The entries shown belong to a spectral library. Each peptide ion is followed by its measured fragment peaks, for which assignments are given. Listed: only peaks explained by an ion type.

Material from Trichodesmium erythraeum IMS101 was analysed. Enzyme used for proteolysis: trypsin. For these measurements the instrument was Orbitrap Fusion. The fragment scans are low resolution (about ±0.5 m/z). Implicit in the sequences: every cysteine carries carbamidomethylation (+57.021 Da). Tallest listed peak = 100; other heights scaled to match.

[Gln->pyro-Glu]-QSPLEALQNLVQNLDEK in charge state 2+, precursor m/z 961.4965
278.06 Th, 92 = b3-H2O
296.15 Th, 59 = b3
391.12 Th, 91 = y3
409.17 Th, 100 = b4
510.19 Th, 64 = a5
521.23 Th, 38 = b5-NH3
609.18 Th, 44 = b6
618.44 Th, 100 = y5
704.33 Th, 51 = b7-H2O
728.34 Th, 42 = y6-H2O
746.34 Th, 54 = y6
845.40 Th, 64 = y7
964.50 Th, 45 = b9
P(correct): 0.99

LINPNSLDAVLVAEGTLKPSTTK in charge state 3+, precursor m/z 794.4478
199.21 Th, 100 = a2
227.13 Th, 51 = b2
341.17 Th, 26 = b3
438.27 Th, 14 = b4
533.29 Th, 99 = y5
534.26 Th, 35 = y5+i
566.73 Th, 12 = y11^2
607.34 Th, 12 = y12-H2O^2
661.37 Th, 24 = y6
673.32 Th, 16 = y13^2
681.30 Th, 15 = y20^3
724.39 Th, 13 = a7
875.49 Th, 13 = y8
932.49 Th, 40 = y9
933.52 Th, 29 = y9+i
1061.56 Th, 24 = y10
1132.58 Th, 69 = y11
1133.57 Th, 58 = y11+i
1231.56 Th, 30 = y12
1344.74 Th, 31 = y13
P(correct): 0.99

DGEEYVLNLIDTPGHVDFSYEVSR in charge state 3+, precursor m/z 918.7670
136.12 Th, 47 = Imm-Y
173.07 Th, 23 = b2
175.14 Th, 26 = y1
284.12 Th, 24 = b3-H2O
302.09 Th, 43 = b3
327.12 Th, 48 = y5^2
361.12 Th, 24 = y3
413.13 Th, 43 = b4-H2O
431.23 Th, 51 = b4
444.25 Th, 25 = y7^2
594.07 Th, 42 = b5
653.28 Th, 23 = y5
697.31 Th, 100 = y12^2
747.35 Th, 47 = y13^2
852.88 Th, 33 = y15-NH3^2 or y15-H2O^2
861.86 Th, 34 = y15^2
877.38 Th, 76 = b16^2
887.33 Th, 49 = y7
1002.46 Th, 83 = y8
1022.46 Th, 35 = y18-H2O^2
1031.95 Th, 24 = y18^2
1101.44 Th, 63 = y9
1238.54 Th, 28 = y10
1392.62 Th, 78 = y12
1608.62 Th, 30 = y14
P(correct): 0.99

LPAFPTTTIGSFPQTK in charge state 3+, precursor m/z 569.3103
230.14 Th, 5 = y2-H2O
248.20 Th, 11 = y2
264.13 Th, 6 = b3-H2O
282.11 Th, 15 = b3
358.20 Th, 5 = y3-H2O
359.17 Th, 7 = y3-NH3
401.24 Th, 15 = a4
429.20 Th, 21 = b4
455.31 Th, 11 = y4-H2O
473.26 Th, 100 = y4
474.26 Th, 26 = y4+i
526.25 Th, 4 = b5
602.31 Th, 5 = y5-H2O
609.29 Th, 7 = b6-H2O
620.30 Th, 19 = y5
621.31 Th, 5 = y5+i
627.33 Th, 8 = b6
707.34 Th, 17 = y6
708.35 Th, 6 = y6+i
710.37 Th, 20 = b7-H2O
711.30 Th, 9 = b7-H2O+i
728.39 Th, 7 = b7
746.33 Th, 18 = y7-H2O
764.37 Th, 94 = y7
765.35 Th, 35 = y7+i
811.38 Th, 28 = b8-H2O
812.43 Th, 14 = b8-H2O+i
829.41 Th, 12 = b8
830.43 Th, 5 = b8+i
877.42 Th, 12 = y8
878.41 Th, 7 = y8+i
P(correct): 0.99